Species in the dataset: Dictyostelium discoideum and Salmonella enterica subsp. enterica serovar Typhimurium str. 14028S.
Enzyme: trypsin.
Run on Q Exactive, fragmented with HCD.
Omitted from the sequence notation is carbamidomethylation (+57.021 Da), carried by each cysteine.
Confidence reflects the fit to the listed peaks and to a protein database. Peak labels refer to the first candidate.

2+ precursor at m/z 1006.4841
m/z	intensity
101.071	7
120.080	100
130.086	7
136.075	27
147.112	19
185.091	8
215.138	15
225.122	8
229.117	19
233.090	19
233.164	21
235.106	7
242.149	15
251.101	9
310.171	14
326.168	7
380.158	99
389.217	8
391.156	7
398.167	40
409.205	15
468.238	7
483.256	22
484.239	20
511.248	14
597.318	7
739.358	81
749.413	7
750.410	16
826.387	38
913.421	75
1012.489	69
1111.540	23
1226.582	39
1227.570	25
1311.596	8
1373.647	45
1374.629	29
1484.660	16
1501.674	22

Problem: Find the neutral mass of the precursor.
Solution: Applying (m/z − 1.00728) × 2 yields 2010.954 Da.

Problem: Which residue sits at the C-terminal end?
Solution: That is lysine (K).

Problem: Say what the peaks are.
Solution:
y1 +K 147.112
y2 +Y 310.171
y4 +SA 468.238
y7 +PSS 739.358
y8 +S 826.387
y9 +S 913.421
y10 +V 1012.489
y11 +V 1111.540
y12 +D 1226.582
y13 +F 1373.647
b2 +YS 251.101
b3 +F 398.167
b4 +I 511.248
y1-NH3 130.086
y14-NH3 1484.660
b2-H2O 233.090
b3-H2O 380.158
a4 483.256
internal SP 185.091
internal SF 235.106
internal IQ 242.149
internal FIQ 389.217
internal QFD 391.156
Imm-Q 101.071
Imm-F 120.080
Imm-Y 136.075

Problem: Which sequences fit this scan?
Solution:
- YSFIQFDVVSSPSSSAYK	almost certain